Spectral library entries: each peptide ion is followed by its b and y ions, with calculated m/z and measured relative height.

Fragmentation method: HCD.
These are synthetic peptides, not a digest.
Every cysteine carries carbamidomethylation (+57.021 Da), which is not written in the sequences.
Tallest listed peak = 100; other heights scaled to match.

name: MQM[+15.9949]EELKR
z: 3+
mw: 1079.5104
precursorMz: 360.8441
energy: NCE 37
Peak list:
175.1190(100%) = y1 | 208.6526(21%) = y3²⁺ | 303.2139(59%) = y2 | 337.6952(5%) = y5²⁺
416.2980(39%) = y3 | 545.3406(29%) = y4 | 674.3832(26%) = y5
END

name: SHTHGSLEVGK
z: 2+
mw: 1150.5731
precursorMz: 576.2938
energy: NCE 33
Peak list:
147.1128(24%) = y1 | 204.1343(52%) = y2 | 225.0982(100%) = b2 | 303.2027(31%) = y3
304.1328(2%) = b6²⁺ | 326.1459(32%) = b3 | 360.6748(4%) = b7²⁺ | 413.7245(7%) = y8²⁺
425.1961(13%) = b8²⁺ | 432.2453(6%) = y4 | 463.2048(8%) = b4 | 464.2484(13%) = y9²⁺
474.7303(3%) = b9²⁺ | 520.2263(4%) = b5 | 532.7778(13%) = y10²⁺ | 607.2583(7%) = b6
632.3614(5%) = y6 | 689.3828(27%) = y7 | 720.3423(8%) = b7 | 826.4418(45%) = y8
849.3849(35%) = b8 | 927.4894(46%) = y9 | 948.4534(14%) = b9 | 1005.4749(9%) = b10
END

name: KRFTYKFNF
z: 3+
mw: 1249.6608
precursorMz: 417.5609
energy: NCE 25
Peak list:
166.0863(100%) = y1 | 280.1292(4%) = y2 | 348.6950(3%) = b5²⁺ | 359.6816(2%) = y5²⁺
412.7425(11%) = b6²⁺ | 486.2767(27%) = b7²⁺ | 543.2982(43%) = b8²⁺ | 555.2925(10%) = y4
561.7902(13%) = y8²⁺ | 696.3828(11%) = b5 | 718.3559(8%) = y5 | 824.4777(4%) = b6
END

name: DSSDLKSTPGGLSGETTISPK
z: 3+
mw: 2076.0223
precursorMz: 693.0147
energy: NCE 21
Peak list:
203.0663(10%) = b2 | 244.1656(19%) = y2 | 331.1976(31%) = y3 | 460.2402(28%) = y9²⁺
516.7822(7%) = y10²⁺ | 518.2093(9%) = b5 | 523.2435(17%) = b11²⁺ | 579.7855(52%) = b12²⁺
622.3301(52%) = y13²⁺ | 623.3015(36%) = b13²⁺ | 646.3770(25%) = y6 | 716.3336(16%) = b15²⁺
775.4196(26%) = y7 | 832.4411(70%) = y8 | 834.3840(28%) = b8 | 894.4729(15%) = y18²⁺
917.4393(12%) = b19²⁺ | 919.4731(100%) = y9 | 937.9889(21%) = y19²⁺ | 1045.4796(41%) = b11
END

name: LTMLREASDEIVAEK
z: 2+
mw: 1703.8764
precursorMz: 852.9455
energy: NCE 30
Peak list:
147.1128(47%) = y1 | 215.1390(3%) = b2 | 276.1554(37%) = y2 | 347.1925(88%) = y3
446.2609(48%) = y4 | 559.3450(14%) = y5 | 573.7766(49%) = b10²⁺ | 630.3187(39%) = b11²⁺
679.8528(11%) = b12²⁺ | 680.3594(4%) = y12²⁺ | 688.3876(18%) = y6 | 890.4465(5%) = y8
1017.5034(43%) = b9 | 1146.5459(100%) = b10 | 1259.6300(77%) = b11 | 1358.6985(63%) = b12
1359.7114(24%) = y12 | 1429.7356(36%) = b13 | 1558.7781(37%) = b14
END

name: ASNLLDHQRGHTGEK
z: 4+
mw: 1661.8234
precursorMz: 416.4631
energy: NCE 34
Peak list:
147.1128(97%) = y1 | 159.0764(45%) = b2 | 276.1554(9%) = y2 | 333.1768(31%) = y3
350.5127(13%) = y9³⁺ | 426.5497(12%) = y11³⁺ | 434.2245(28%) = y4 | 456.7359(15%) = y8²⁺
464.2444(12%) = y12³⁺ | 502.2587(17%) = y13³⁺ | 506.2466(12%) = b14³⁺ | 525.2654(100%) = y9²⁺
531.2693(10%) = y14³⁺ | 571.2834(18%) = y5 | 582.7789(65%) = y10²⁺ | 628.3049(14%) = y6
639.3209(86%) = y11²⁺ | 695.8629(29%) = y12²⁺ | 758.8662(12%) = b14²⁺ | 912.4646(12%) = y8
END

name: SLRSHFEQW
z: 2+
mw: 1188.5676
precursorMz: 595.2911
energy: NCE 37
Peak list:
201.1234(2%) = b2 | 205.0972(15%) = y1 | 291.1613(21%) = b5²⁺ | 333.1557(3%) = y2
357.2245(13%) = b3 | 364.6956(25%) = b6²⁺ | 429.2169(41%) = b7²⁺ | 444.2565(7%) = b4
493.2462(12%) = b8²⁺ | 581.3154(100%) = b5 | 728.3839(22%) = b6 | 857.4265(47%) = b7
985.4850(10%) = b8 | 989.4588(2%) = y7
END